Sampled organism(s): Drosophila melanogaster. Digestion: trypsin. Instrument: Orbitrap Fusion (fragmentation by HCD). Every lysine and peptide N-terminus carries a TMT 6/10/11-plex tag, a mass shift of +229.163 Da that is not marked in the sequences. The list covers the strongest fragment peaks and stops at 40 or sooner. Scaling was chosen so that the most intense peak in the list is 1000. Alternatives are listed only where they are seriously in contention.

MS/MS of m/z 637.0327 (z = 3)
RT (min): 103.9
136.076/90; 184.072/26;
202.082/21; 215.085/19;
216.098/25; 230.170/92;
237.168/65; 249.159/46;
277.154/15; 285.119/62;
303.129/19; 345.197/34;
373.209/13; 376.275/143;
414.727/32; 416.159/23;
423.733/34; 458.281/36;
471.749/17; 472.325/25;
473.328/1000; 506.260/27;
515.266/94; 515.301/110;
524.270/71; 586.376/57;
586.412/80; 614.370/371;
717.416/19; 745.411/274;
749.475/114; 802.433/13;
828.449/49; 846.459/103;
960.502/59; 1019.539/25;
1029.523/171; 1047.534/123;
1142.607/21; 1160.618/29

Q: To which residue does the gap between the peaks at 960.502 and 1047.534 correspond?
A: They sit 87.032 apart, and that matches serine (S) (residue mass 87.032).

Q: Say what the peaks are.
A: [(136.076, "imm(Y)"), (184.072, "internal NS-H2O"), (202.082, "internal NS"), (216.098, "internal TN"), (230.170, "whole tag"), (237.168, "y2 2+"), (249.159, "internal IY-CO"), (277.154, "internal IY"), (285.119, "internal TNS-H2O"), (303.129, "internal TNS"), (345.197, "b1"), (376.275, "y1"), (458.281, "b2"), (473.328, "y2"), (515.301, "b3"), (586.376, "a4"), (586.412, "y3"), (614.370, "b4"), (717.416, "a5"), (745.411, "b5"), (749.475, "y4"), (828.449, "b6-H2O"), (846.459, "b6"), (960.502, "b7"), (1019.539, "a8"), (1029.523, "b8-H2O"), (1047.534, "b8"), (1142.607, "b9-H2O"), (1160.618, "b9")]

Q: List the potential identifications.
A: DIGVMTNSIYIPK
P(correct): 99%

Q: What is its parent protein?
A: V-type proton ATPase catalytic subunit A isoform 1 (Vha68-1, P48602), residues 106 to 118.

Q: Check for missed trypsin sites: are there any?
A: No site was missed.